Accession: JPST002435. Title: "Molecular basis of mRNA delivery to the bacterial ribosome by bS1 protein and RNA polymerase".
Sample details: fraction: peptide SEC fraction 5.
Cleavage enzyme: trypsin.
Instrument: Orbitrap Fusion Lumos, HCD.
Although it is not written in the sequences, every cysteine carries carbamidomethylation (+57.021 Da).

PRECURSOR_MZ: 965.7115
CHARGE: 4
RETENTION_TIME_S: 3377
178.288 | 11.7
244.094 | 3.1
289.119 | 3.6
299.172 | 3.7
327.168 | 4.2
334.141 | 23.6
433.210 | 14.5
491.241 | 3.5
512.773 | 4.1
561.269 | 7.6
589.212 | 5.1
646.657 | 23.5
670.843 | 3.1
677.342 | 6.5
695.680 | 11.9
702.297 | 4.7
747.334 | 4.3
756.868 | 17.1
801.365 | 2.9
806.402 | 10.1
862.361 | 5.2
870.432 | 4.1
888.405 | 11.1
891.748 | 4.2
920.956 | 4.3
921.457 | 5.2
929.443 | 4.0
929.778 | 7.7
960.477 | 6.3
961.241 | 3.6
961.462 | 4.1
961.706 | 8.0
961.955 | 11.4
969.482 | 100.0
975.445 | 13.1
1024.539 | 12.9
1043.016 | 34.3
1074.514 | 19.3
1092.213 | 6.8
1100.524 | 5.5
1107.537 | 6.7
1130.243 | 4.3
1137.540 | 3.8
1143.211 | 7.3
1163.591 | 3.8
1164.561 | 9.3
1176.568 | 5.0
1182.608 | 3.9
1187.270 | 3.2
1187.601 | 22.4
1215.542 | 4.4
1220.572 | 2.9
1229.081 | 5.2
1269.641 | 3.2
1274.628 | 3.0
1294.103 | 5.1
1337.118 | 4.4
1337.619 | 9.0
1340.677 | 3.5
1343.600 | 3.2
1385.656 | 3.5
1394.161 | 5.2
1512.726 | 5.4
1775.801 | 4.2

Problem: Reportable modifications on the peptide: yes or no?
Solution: No, none to report.

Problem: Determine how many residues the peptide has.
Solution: Its length is 36 residues.

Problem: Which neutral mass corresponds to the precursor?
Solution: The calculation (m/z − 1.00728) × 4 returns 3858.817 Da.

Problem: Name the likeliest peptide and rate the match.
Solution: {"DAFVQGEDIVLSEENEFPTQVGDASGTPHLSVGCVR": 0.99}

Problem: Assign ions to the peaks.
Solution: 491.241 -> y4; 677.342 -> y6; 1024.539 -> y9; 512.773 -> y9++; 1182.608 -> y11; 1269.641 -> y12; 1340.677 -> y13; 670.843 -> y13++; 1512.726 -> y15; 756.868 -> y15++; 806.402 -> y16++; 870.432 -> y17++; 920.956 -> y18++; 969.482 -> y19++; 646.657 -> y19+++; 1043.016 -> y20++; 695.680 -> y20+++; 1107.537 -> y21++; 1164.561 -> y22++; 1229.081 -> y23++; 1337.118 -> y25++; 891.748 -> y25+++; 929.443 -> y26+++; 1100.524 -> y31+++; 1143.211 -> y32+++; 334.141 -> b3; 433.210 -> b4; 561.269 -> b5; 747.334 -> b7; 862.361 -> b8; 975.445 -> b9; 1074.514 -> b10; 1187.601 -> b11; 1274.628 -> b12; 1775.801 -> b16; 960.477 -> y19-H2O++; 1220.572 -> y23-NH3++; 1385.656 -> b13-H2O; 961.462 -> prec-NH3++++; 244.094 -> int. EN; 327.168 -> int. PTQ; 921.457 -> y18++ M+1; 929.778 -> y26+++ M+1; 961.706 -> prec-NH3++++ M+1; 961.955 -> prec-NH3++++ M+2; 1337.619 -> y25++ M+1

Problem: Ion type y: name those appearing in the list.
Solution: y4, y6, y9, y11, y12, y13, y15, y16, y17, y18, y19, y20, y21, y22, y23, y25, y26, y31 and y32.

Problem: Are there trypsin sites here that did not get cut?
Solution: It has none.

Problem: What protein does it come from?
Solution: USG-1 protein (usg, P08390), residues 263 to 298.

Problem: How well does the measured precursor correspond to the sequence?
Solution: m/z (calc) = 965.7074; error = +4.2 ppm.